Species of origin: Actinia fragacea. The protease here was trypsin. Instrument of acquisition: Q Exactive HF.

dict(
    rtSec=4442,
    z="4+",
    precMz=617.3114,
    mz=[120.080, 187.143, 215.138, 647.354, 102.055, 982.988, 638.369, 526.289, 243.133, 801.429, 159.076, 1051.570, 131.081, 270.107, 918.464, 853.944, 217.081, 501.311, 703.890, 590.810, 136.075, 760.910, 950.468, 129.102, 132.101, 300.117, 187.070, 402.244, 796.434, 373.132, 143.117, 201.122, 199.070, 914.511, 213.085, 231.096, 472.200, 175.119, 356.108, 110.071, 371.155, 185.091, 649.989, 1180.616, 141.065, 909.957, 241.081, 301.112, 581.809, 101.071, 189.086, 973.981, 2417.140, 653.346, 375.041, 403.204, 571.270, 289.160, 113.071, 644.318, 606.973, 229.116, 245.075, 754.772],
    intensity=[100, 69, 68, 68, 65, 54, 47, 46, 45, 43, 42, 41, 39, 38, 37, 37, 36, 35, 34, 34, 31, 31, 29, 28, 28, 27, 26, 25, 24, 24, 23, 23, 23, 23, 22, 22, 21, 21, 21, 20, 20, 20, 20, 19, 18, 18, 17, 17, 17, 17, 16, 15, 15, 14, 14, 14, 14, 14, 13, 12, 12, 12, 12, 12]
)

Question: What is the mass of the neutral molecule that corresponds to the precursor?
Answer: Evaluating 4 × (m/z − 1.00728) gives 2465.216 Da.

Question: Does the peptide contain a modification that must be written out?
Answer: No, nothing to report.

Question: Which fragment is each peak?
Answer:
| m/z | ion |
|---|---|
| 175.119 | y1 +R |
| 289.160 | y2 +N |
| 402.244 | y3 +I |
| 501.311 | y4 +V |
| 638.369 | y5 +H |
| 801.429 | y6 +Y |
| 914.511 | y7 +L |
| 1051.570 | y8 +H |
| 526.289 | y8^2 |
| 1180.616 | y9 +E |
| 590.810 | y9^2 |
| 647.354 | y10^2 +L |
| 703.890 | y11^2 +L |
| 760.910 | y12^2 +N |
| 796.434 | y13^2 +A |
| 853.944 | y14^2 +D |
| 918.464 | y15^2 +E |
| 982.988 | y16^2 +E |
| 159.076 | b2 +AS |
| 581.809 | y9-H2O^2 |
| 909.957 | y15-NH3^2 |
| 973.981 | y16-H2O^2 |
| 141.065 | b2-H2O |
| 270.107 | b3-H2O |
| 371.155 | b4-H2O |
| 131.081 | a2 |
| 187.070 | int(DA) |
| 187.143 | int(TL-CO) |
| 189.086 | int(SE-CO) |
| 199.070 | int(SE-H2O) |
| 213.085 | int(ET-H2O) |
| 215.138 | int(TL) |
| 217.081 | int(SE) |
| 231.096 | int(ET) |
| 243.133 | int(LE) |
| 245.075 | int(ED) |
| 301.112 | int(DAN) |
| 102.055 | E immonium |
| 110.071 | H immonium |
| 136.075 | Y immonium |

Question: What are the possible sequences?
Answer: ASETLEEDANLLEHLYHVINR
Confidence in the match: 0.99

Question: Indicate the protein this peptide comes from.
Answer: Uncharacterized protein LOC116293699 (LOC116293699, A0A6P8HKW3, Actinia tenebrosa), residues 187 to 207.